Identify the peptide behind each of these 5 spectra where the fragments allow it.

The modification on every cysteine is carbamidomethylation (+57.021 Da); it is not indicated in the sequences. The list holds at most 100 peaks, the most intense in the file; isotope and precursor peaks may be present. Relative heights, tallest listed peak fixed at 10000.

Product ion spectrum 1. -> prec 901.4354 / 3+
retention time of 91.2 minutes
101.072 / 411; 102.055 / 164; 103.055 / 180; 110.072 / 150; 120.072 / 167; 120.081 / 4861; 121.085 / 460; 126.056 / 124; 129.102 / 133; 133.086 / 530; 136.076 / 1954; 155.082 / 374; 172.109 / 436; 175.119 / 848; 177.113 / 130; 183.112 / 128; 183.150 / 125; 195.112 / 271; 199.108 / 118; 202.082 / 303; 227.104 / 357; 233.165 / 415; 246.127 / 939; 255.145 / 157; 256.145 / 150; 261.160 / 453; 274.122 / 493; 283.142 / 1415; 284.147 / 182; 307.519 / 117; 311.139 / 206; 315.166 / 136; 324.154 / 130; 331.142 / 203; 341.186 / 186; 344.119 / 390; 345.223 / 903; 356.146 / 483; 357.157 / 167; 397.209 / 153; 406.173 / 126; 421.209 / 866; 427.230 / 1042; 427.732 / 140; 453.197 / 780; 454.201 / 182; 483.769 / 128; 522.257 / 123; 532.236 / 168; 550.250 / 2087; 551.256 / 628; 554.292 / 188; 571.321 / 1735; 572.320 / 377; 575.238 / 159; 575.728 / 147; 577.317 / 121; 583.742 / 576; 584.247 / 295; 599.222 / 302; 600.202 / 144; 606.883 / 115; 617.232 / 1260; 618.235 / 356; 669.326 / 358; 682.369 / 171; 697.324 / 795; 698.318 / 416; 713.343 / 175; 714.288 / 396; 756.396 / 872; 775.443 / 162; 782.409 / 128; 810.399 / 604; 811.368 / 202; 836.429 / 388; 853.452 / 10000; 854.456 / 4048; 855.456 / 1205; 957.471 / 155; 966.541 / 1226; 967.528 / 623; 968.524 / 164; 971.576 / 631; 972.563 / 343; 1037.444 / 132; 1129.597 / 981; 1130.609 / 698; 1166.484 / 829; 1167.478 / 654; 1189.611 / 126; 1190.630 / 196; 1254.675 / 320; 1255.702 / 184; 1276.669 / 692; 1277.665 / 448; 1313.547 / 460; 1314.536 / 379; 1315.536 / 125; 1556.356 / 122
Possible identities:
- CLGN[Deamidated]GNPPPEEFLFYLPGQPEGIR	fair, 80%
- CLGNGN[Deamidated]PPPEEFLFYLPGQPEGIR	speculative, 20%
Localization is not certain.
Protein's organism: Homo sapiens
Peaks accounted for under the best match: 101.072 Q immonium; 102.055 E immonium; 120.081 F immonium; 121.085 F immonium iso1; 136.076 Y immonium; 155.082 internal PG; 175.119 y1; 195.112 internal PP; 199.108 internal PE-CO; 227.104 internal PE; 233.165 internal FL-CO; 246.127 a2; 261.160 internal FL; 274.122 b2; 283.142 internal PGQ; 284.147 internal PGQ iso1; 311.139 internal FY; 324.154 internal PPE; 331.142 b3; 341.186 y6-H2O^2; 344.119 internal GN[Deamidated]GN; 345.223 y3; 356.146 internal PEE; 397.209 internal PEGI; 421.209 internal PPPE; 427.230 y8^2; 427.732 y8^2 iso1; 453.197 internal PPEE; 454.201 internal PPEE iso1; 483.769 y9^2; 550.250 internal PPPEE; 551.256 internal PPPEE iso1; 554.292 y5-NH3; 571.321 y5; 572.320 y5 iso1; 599.222 b6-H2O; 600.202 b6-NH3; 617.232 b6; 618.235 b6 iso1; 697.324 internal PPPEEF; 714.288 b7; 756.396 y7; 810.399 y22^3; 836.429 y8-NH3; 853.452 y8; 854.456 y8 iso1; 855.456 y8 iso2; 966.541 y9; 1037.444 b10; 1129.597 y10; 1130.609 y10 iso1; 1166.484 b11; 1167.478 b11 iso1; 1276.669 y11; 1277.665 y11 iso1; 1313.547 b12

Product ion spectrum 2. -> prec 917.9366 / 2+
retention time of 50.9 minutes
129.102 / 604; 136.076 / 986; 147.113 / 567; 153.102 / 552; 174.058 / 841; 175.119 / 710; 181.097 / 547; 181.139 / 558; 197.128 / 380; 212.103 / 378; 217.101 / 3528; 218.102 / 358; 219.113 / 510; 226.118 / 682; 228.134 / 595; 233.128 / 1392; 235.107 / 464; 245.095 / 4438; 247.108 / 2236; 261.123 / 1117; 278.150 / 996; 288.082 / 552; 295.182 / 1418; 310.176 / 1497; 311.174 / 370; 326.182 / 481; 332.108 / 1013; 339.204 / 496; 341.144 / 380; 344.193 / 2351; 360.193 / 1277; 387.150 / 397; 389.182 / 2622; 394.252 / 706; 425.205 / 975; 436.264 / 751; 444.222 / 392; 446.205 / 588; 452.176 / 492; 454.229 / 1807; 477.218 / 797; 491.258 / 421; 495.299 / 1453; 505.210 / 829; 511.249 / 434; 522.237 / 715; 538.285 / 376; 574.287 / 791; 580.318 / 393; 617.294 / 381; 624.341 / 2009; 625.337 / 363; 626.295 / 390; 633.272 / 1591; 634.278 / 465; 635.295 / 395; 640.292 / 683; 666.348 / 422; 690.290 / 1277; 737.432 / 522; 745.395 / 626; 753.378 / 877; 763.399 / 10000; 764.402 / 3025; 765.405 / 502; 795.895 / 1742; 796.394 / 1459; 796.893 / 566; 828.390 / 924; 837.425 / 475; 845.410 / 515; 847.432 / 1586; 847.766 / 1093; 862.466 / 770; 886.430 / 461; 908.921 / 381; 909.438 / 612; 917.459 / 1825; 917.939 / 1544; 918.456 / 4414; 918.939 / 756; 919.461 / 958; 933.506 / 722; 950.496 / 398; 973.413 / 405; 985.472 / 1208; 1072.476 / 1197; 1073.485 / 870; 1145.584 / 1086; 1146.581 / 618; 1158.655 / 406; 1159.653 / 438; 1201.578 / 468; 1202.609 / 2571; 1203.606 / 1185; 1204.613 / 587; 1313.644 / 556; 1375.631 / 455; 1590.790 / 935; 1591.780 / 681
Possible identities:
- [Acetyl]-MAPYQGPDAVPGALDYK	firm, 99%
Modifications: acetylation on the N-terminus; Precursor mass error: -1.1 ppm; Protein's organism: Homo sapiens; Order taken from the database: P3-Y4, P7-D8, G12-A13
Peaks accounted for: 129.102 y1-H2O; 136.076 Y immonium; 147.113 y1; 174.058 b1; 197.128 internal VP; 217.101 a2; 218.102 a2 iso1; 226.118 internal PGA; 233.128 internal PY-CO; 245.095 b2; 261.123 internal PY; 310.176 y2; 339.204 internal PGAL; 341.144 internal GPDA; 389.182 internal PYQ; 425.205 y3; 446.205 internal PYQG; 454.229 internal PGALD; 477.218 a4; 505.210 b4; 538.285 y4; 617.294 internal PGALDY; 633.272 b5; 634.278 b5 iso1; 666.348 y6; 690.290 b6; 745.395 y7-H2O; 763.399 y7; 764.402 y7 iso1; 765.405 y7 iso2; 795.895 y15^2; 796.394 y15^2 iso1; 796.893 y15^2 iso2; 862.466 y8; 917.939 prec^2; 933.506 y9; 973.413 b9; 1072.476 b10; 1073.485 b10 iso1; 1145.584 y11; 1146.581 y11 iso1; 1202.609 y12; 1203.606 y12 iso1; 1204.613 y12 iso2; 1313.644 y13-NH3; 1590.790 y15; 1591.780 y15 iso1

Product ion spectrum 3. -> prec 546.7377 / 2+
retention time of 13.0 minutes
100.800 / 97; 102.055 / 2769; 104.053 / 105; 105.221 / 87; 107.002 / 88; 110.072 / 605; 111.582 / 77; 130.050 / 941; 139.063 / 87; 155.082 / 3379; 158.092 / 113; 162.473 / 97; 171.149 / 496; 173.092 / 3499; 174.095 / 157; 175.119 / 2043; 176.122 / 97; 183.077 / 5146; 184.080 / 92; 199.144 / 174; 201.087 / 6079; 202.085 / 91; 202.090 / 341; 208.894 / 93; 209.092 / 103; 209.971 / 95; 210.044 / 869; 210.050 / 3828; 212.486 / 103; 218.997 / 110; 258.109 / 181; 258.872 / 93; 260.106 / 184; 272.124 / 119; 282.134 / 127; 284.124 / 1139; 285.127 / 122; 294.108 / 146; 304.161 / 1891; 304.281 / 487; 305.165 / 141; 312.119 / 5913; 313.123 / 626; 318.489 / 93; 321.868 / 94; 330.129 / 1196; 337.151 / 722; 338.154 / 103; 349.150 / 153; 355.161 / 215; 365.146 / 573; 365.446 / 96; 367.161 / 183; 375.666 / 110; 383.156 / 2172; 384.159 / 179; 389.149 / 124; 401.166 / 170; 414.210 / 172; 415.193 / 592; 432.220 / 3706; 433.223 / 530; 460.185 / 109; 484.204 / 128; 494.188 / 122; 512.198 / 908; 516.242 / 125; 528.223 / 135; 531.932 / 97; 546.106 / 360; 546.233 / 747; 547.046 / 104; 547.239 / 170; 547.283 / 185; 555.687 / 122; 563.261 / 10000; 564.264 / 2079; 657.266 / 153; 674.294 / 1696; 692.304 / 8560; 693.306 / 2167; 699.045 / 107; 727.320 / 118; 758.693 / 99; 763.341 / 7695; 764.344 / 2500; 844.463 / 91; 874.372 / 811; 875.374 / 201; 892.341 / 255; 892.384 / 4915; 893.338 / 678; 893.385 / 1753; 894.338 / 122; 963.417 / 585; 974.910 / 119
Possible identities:
- EAEAEMQER	firm, 99%
Modifications: none; Precursor mass error: +5.0 ppm; Protein's organism: Homo sapiens; Order taken from the database: none
Peaks accounted for: 102.055 a1; 104.053 M immonium; 158.092 y1-NH3; 173.092 a2; 174.095 a2 iso1; 175.119 y1; 176.122 y1 iso1; 183.077 b2-H2O; 184.080 b2-H2O iso1; 201.087 b2; 202.090 b2 iso1; 258.109 internal QE; 260.106 internal MQ; 272.124 internal AEA; 282.134 y4^2; 304.161 y2; 305.165 y2 iso1; 312.119 b3-H2O; 313.123 b3-H2O iso1; 330.129 b3; 383.156 b4-H2O; 384.159 b4-H2O iso1; 389.149 internal EMQ; 401.166 b4; 414.210 y3-H2O; 415.193 y3-NH3; 432.220 y3; 433.223 y3 iso1; 460.185 internal AEMQ; 512.198 b5-H2O; 563.261 y4; 564.264 y4 iso1; 674.294 y5-H2O; 692.304 y5; 693.306 y5 iso1; 763.341 y6; 764.344 y6 iso1; 874.372 y7-H2O; 875.374 y7-H2O iso1; 892.384 y7; 893.385 y7 iso1; 963.417 y8

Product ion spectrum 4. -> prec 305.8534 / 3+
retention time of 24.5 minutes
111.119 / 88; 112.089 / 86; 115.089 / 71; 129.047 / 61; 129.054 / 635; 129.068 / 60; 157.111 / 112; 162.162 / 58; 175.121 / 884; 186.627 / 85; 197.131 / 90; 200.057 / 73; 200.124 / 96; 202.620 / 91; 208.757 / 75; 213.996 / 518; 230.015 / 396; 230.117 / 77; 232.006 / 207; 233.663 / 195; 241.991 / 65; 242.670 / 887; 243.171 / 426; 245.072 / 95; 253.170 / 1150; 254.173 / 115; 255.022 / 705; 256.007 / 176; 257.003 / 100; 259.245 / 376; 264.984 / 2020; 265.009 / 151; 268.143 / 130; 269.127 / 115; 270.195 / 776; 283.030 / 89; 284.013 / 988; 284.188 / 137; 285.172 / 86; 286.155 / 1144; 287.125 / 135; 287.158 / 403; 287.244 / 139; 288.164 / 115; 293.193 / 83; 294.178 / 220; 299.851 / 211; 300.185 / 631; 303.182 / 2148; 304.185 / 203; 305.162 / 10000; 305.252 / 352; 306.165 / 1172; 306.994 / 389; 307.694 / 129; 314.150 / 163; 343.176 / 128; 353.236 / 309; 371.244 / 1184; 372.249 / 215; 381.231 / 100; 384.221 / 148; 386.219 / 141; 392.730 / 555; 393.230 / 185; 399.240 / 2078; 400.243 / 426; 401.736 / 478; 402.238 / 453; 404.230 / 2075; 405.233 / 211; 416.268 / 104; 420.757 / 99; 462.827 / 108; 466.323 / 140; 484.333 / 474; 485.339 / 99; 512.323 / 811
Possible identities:
- LRELTQR	firm, 99%
Modifications: none; Precursor mass error: +9.4 ppm; Protein's organism: Homo sapiens; Order taken from the database: none
Peaks accounted for: 112.089 R-NH3 immonium; 157.111 y1-H2O; 175.121 y1; 200.124 b3^2; 202.620 y3^2; 230.117 internal TQ; 253.170 b2-NH3; 254.173 b2-NH3 iso1; 270.195 b2; 285.172 y2-H2O; 286.155 y2-NH3; 287.158 y2-NH3 iso1; 288.164 y2-NH3 iso2; 299.851 prec-H2O^3; 303.182 y2; 304.185 y2 iso1; 371.244 a3; 372.249 a3 iso1; 381.231 b3-H2O; 386.219 y3-H2O; 392.730 y6-H2O^2; 393.230 y6-H2O^2 iso1; 399.240 b3; 400.243 b3 iso1; 401.736 y6^2; 402.238 y6^2 iso1; 404.230 y3; 405.233 y3 iso1; 484.333 a4; 485.339 a4 iso1; 512.323 b4

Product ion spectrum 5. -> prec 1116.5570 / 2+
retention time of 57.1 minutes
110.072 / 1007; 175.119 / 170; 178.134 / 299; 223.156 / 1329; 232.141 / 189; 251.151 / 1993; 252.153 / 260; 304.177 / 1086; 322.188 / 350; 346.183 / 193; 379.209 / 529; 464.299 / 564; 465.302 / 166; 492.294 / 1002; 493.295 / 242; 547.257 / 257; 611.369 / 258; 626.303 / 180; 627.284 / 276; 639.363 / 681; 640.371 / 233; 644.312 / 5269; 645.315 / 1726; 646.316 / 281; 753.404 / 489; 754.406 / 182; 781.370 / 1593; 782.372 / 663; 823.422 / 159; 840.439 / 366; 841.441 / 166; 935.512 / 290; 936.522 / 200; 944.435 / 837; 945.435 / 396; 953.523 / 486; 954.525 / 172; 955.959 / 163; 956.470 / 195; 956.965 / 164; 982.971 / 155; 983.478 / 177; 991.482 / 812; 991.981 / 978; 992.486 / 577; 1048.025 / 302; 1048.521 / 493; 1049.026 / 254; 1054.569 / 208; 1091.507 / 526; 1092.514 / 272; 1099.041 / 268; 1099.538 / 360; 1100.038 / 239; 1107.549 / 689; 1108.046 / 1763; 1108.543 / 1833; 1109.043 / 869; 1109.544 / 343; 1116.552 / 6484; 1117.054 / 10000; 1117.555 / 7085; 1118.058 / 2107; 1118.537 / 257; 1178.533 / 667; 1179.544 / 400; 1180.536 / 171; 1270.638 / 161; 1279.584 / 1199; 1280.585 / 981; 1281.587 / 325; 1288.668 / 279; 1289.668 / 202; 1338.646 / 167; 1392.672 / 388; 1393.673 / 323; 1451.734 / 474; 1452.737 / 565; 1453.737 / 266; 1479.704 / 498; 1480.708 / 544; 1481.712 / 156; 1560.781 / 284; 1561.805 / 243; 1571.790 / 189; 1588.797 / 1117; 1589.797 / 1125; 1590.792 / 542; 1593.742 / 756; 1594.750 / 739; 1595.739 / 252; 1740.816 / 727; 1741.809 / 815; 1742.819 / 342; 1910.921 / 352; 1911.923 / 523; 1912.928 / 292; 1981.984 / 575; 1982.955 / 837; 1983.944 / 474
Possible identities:
- HLAGLFNSITSFYHPSNNGR	firm, 99%
Modifications: none; Precursor mass error: +5.5 ppm; Protein's organism: Homo sapiens; Order taken from the database: S16-N17
Peaks accounted for: 110.072 H immonium; 175.119 y1; 223.156 a2; 232.141 y2; 251.151 b2; 252.153 b2 iso1; 304.177 b3-H2O; 322.188 b3; 346.183 y3; 379.209 b4; 464.299 a5; 465.302 a5 iso1; 492.294 b5; 493.295 b5 iso1; 547.257 y5; 611.369 a6; 626.303 y6-H2O; 627.284 y6-NH3; 639.363 b6; 640.371 b6 iso1; 644.312 y6; 645.315 y6 iso1; 646.316 y6 iso2; 753.404 b7; 754.406 b7 iso1; 781.370 y7; 782.372 y7 iso1; 840.439 b8; 841.441 b8 iso1; 935.512 b9-H2O; 936.522 b9-H2O iso1; 944.435 y8; 945.435 y8 iso1; 953.523 b9; 954.525 b9 iso1; 955.959 y17^2; 956.470 y17^2 iso1; 956.965 y17^2 iso2; 982.971 y18-NH3^2; 983.478 y18-NH3^2 iso1; 991.482 y18^2; 991.981 y18^2 iso1; 992.486 y18^2 iso2; 1048.025 y19^2; 1048.521 y19^2 iso1; 1049.026 y19^2 iso2; 1054.569 b10; 1091.507 y9; 1092.514 y9 iso1; 1107.549 prec-H2O^2; 1108.046 prec-NH3^2; 1108.543 prec-NH3^2 iso1; 1109.043 prec-NH3^2 iso2; 1109.544 prec-NH3^2 iso3; 1116.552 prec^2; 1117.054 prec^2 iso1; 1117.555 prec^2 iso2; 1118.058 prec^2 iso3; 1178.533 y10; 1179.544 y10 iso1; 1279.584 y11; 1280.585 y11 iso1; 1281.587 y11 iso2; 1288.668 b12; 1289.668 b12 iso1; 1392.672 y12; 1393.673 y12 iso1; 1451.734 b13; 1452.737 b13 iso1; 1453.737 b13 iso2; 1479.704 y13; 1480.708 y13 iso1; 1481.712 y13 iso2; 1588.797 b14; 1589.797 b14 iso1; 1590.792 b14 iso2; 1593.742 y14; 1594.750 y14 iso1; 1740.816 y15; 1741.809 y15 iso1; 1742.819 y15 iso2; 1910.921 y17; 1911.923 y17 iso1; 1912.928 y17 iso2; 1982.955 b18-H2O; 1983.944 b18-H2O iso1

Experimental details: The biological source of the sample is Homo sapiens. Digestion was done with trypsin. Fragmentation by HCD.